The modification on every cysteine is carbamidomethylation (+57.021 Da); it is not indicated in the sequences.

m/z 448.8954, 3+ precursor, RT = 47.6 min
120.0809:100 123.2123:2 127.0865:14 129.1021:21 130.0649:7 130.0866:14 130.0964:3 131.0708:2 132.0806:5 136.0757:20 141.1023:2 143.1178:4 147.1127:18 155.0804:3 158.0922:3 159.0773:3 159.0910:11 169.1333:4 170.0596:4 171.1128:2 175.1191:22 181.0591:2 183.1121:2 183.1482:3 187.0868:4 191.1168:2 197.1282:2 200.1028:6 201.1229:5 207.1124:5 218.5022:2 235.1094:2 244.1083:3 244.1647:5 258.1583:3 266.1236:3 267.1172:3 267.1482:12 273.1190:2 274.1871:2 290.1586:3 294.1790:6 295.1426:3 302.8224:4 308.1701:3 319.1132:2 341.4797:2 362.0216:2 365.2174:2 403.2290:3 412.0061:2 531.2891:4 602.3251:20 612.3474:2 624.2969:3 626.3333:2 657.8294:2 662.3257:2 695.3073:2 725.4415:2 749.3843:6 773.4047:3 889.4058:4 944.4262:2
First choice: VWGIHQGSDAFK (0.90)
Mods: none; Monoisotopic mass: 1343.6622 Da; Cleavages seen: 5 of 11; Protein's organism: Proteus mirabilis
Peaks accounted for:
- 120.0809: Imm-F
- 129.1021: y1-18
- 147.1127: y1
- 130.0866: y1-17
- 159.0910: Imm-W
- 294.1790: y2
- 889.4058: y8
- 258.1583: a2
- 624.2969: y6
- 308.1701: int GIH
- 365.2174: y3
- 183.1121: y3(2+)
- 273.1190: int QGS

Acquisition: Species listed for the study: Candida albicans and Proteus mirabilis HI4320. The study asks why coinfection of enterocytes with Candida albicans and Proteus mirabilis causes more host cell damage than either microbe alone. For proteomics, P. mirabilis was grown in plain cell culture medium (KBM) or in Candida-conditioned KBM (CCM) for 5 h. Bacterial pellets (proteome) and supernatants (secretome) were analysed to compare hemolysin HpmA abundance. Recorded for this sample: strain: HI4320; medium: KBM cell culture medium; treatment: none (unconditioned medium); time: 5 h. Digested with trypsin. Measured on Q Exactive HF.